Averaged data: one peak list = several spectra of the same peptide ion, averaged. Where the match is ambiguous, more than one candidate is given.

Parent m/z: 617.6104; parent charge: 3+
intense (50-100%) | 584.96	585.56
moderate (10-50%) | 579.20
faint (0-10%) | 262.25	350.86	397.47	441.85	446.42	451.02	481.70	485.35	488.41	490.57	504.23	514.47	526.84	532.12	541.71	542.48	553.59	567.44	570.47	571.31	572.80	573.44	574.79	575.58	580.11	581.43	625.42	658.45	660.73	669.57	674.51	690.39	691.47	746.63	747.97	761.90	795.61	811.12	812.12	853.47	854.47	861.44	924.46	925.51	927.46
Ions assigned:
262.25: y2
504.23: y4
690.39: y6
853.47: y7
924.46: y8
570.47: y10^2
811.12: y14^2
927.46: b8
674.51: b12^2
625.42: b12-98^2
746.63: b14-98^2
584.96: parent-98^3
691.47: y6 isotope
854.47: y7 isotope
925.51: y8 isotope
Candidate peptides: {"[+42.0106]-STGKES[+79.9663]SKAYADIESR": "70%", "[+42.0106]-STGKESS[+79.9663]KAYADIESR": "20%"}
Positional isomers that this scan does not fully resolve.
Protein: Nucleoside transporter 1 (NT1, Q8IDM6)
Residues: 2-17
Species: Plasmodium falciparum

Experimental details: The sample under study is from Plasmodium falciparum. Fragmented by CID. Fragment m/z values are accurate only to about 0.5.